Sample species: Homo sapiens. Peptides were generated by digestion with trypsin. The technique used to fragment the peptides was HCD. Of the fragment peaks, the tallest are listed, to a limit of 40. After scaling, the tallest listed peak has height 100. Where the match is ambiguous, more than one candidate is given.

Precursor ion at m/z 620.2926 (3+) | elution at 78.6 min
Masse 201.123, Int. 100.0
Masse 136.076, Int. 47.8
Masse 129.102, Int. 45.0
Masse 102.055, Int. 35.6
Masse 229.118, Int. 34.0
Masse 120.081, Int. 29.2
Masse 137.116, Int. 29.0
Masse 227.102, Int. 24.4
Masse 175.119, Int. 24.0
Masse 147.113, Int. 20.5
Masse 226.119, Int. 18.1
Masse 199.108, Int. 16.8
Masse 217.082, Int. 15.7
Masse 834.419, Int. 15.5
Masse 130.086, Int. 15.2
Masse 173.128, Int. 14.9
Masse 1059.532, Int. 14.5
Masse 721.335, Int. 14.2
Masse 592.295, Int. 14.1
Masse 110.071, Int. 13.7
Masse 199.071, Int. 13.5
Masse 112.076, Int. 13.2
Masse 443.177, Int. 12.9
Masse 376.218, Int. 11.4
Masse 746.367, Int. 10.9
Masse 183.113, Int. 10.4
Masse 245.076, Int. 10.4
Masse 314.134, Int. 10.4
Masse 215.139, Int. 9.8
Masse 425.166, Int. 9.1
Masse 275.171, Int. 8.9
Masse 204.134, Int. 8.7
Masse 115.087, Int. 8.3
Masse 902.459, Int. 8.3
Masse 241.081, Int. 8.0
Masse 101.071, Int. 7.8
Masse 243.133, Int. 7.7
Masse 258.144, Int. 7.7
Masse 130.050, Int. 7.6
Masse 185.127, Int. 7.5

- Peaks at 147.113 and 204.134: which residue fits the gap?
  The gap is 57.021, which matches glycine (G), residue mass 57.021.

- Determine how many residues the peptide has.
  17 residues long.

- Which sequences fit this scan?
    DLEPESEPQLESETAGK	99%

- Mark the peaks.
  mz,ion
101.071,immonium Q
102.055,immonium E
129.102,y1-H2O
130.086,y1-NH3
147.113,y1
201.123,a2
204.134,y2
229.118,b2
258.144,y3-NH3
275.171,y3
314.134,int PES
376.218,y4
443.177,int EPES
592.295,y6
721.335,y7
834.419,y8
1059.532,y10

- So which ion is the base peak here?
  m/z: 201.123 | Ion: a2 | Description: the first 2 residues (DL), charge 1+, minus CO

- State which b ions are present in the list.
  b2.